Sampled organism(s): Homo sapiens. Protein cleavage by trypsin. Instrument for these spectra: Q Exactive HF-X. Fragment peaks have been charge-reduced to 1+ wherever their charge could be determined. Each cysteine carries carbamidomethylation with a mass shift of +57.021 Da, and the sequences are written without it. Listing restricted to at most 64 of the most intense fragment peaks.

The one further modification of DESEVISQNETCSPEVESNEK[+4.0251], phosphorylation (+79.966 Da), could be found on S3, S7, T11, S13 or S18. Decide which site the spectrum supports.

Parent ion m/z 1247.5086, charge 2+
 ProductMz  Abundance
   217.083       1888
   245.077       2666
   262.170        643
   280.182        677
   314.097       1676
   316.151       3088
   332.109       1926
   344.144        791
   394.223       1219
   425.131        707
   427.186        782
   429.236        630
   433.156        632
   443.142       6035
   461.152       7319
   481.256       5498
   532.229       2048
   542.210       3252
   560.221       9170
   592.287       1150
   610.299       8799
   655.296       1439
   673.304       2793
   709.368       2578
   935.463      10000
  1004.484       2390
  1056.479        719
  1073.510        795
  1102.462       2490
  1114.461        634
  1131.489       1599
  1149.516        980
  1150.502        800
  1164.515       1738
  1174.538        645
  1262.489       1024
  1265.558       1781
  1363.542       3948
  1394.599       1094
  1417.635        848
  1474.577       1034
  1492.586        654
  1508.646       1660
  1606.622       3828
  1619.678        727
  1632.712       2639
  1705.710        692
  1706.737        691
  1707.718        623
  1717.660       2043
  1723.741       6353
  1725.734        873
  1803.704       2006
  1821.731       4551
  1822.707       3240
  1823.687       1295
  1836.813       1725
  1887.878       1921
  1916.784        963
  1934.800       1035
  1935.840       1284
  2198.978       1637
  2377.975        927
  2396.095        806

Compatible with y(9) at 1102.462 and y(10) at 1262.489: S13. Not compatible: T11. When tested against y(4) at 481.256, y(5) at 610.299 and y(8) at 935.463, the placement at S13 holds and the placement at S18 does not. S13 fits y(9) at 1102.462, y(11) at 1363.542 and y(13) at 1606.622; the alternative, S7, fails to. The site of modification is S13; the peptide is DESEVISQNETCS[+79.9663]PEVESNEK[+4.0251].

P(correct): 0.99
Matched peaks:
935.463  y(8)
560.221  b(5)
610.299  y(5)
461.152  b(4)
1723.741  y(15)-H3PO4
443.142  b(4)-H2O
481.256  y(4)
1821.731  y(15)
1363.542  y(11)
1606.622  y(13)
542.210  b(5)-H2O
316.151  int(SEV)
673.304  b(6)
245.077  b(2)
709.368  y(6)
1102.462  y(9)
1004.484  y(9)-H3PO4
532.229  a(5)
1717.660  y(14)-NH3
1803.704  y(15)-H2O
332.109  b(3)
217.083  a(2)
1265.558  y(11)-H3PO4
1164.515  y(10)-H3PO4
1836.813  y(16)-H3PO4
314.097  b(3)-H2O
1508.646  y(13)-H3PO4
1131.489  b(10)
655.296  b(6)-H2O
394.223  y(3)
592.287  y(5)-H2O
1394.599  y(12)-H3PO4
1934.800  y(16)
1474.577  y(12)-H2O
1262.489  y(10)
1916.784  y(16)-H2O
280.182  y(2)
1492.586  y(12)
262.170  y(2)-H2O
1114.461  b(10)-NH3
433.156  a(4)
429.236  int(SEVI)